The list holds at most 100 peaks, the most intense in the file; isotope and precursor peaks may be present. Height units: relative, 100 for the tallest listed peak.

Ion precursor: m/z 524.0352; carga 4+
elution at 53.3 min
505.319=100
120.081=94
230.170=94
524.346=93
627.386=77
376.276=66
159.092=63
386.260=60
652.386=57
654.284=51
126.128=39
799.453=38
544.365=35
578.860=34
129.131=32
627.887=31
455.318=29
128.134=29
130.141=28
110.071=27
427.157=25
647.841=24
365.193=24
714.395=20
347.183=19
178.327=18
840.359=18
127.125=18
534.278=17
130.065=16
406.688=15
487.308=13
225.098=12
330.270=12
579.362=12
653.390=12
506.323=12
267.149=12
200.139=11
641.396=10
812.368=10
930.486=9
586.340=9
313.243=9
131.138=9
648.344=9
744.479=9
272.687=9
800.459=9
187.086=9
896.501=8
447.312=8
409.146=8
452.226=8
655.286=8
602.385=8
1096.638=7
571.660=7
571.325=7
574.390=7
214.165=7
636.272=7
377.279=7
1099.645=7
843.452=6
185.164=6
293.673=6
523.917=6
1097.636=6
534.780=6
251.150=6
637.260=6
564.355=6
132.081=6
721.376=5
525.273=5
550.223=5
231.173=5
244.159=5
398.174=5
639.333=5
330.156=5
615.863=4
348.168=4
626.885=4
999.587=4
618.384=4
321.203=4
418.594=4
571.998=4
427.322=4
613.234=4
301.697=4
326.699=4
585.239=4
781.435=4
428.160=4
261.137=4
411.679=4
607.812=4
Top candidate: NIHSSDWPK[TMT6plex]FFEK[TMT6plex], probability 99%
Chemical formula: C93[13C]8H147N21[15N]2O25
Matched intensity: 70%
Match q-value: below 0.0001
Precursor neutral mass: 2092.112 Da
Order taken from the database: N1-H3, S5-D6
Fragment matches: 376.276 y1, 505.319 y2, 652.386 y3, 326.699 y3^2, 799.453 y4, 578.860 y5^2, 627.386 y6^2, 418.594 y6^3, 365.193 b3, 452.226 b4, 654.284 b6, 840.359 b7, 647.841 b9^2, 721.376 b10^2, 487.308 y2-H2O, 244.159 y2-H2O^2, 618.384 y6-H2O^2, 347.183 b3-H2O, 348.168 b3-NH3, 636.272 b6-H2O, 637.260 b6-NH3, 411.679 b7-H2O^2, 639.333 b9-NH3^2, 200.139 a2, 812.368 a7, 225.098 internal-HS, 251.150 internal-IH, 427.157 internal-HSSD, 427.322 internal-PK[TMT6plex]-CO, 455.318 internal-PK[TMT6plex], 602.385 internal-PK[TMT6plex]F, 641.396 internal-WPK[TMT6plex], 110.071 imm(H), 120.081 imm(F), 159.092 imm(W), 230.170 cleaved tag, 126.128 reporter ion, 127.125 reporter ion, 128.134 reporter ion, 129.131 reporter ion, 130.141 reporter ion, 131.138 reporter ion, 231.173 cleaved tag+i, 377.279 y1+i, 428.160 internal-HSSD+i, 506.323 y2+i, 579.362 y5^2+i, 627.887 y6^2+i, 648.344 b9^2+i, 653.390 y3+i, 655.286 b6+i, 800.459 y4+i

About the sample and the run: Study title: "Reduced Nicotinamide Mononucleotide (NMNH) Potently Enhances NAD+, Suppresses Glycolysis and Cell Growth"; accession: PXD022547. Species: Homo sapiens. The sample was digested using trypsin. Precursors were fragmented using HCD; instrument: Orbitrap Fusion Lumos.